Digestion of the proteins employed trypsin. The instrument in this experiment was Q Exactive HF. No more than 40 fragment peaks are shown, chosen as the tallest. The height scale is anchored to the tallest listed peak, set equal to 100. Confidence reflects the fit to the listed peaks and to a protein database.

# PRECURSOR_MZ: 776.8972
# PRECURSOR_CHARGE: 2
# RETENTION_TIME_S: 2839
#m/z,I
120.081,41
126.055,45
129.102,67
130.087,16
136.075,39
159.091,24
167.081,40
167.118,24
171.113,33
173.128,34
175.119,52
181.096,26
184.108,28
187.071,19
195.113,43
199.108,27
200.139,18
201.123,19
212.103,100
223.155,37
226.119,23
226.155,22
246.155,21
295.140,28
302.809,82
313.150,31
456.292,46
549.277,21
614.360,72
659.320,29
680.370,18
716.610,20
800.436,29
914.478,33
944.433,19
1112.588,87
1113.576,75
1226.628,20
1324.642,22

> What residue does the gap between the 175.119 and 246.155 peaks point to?
With a residue mass of 71.037, alanine (A) matches the gap of 71.036.

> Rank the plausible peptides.
AGTPNPTNWGTPLAR
Probability correct: 99%
Could also be: nothing close

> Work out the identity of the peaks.
imm. W at 159.091; y1 at 175.119; b3-H2O at 212.103; y2 at 246.155; int TPN-H2O at 295.140; int TPN at 313.150; y4 at 456.292; y6 at 614.360; y7 at 800.436; y8 at 914.478; y10 at 1112.588; y11 at 1226.628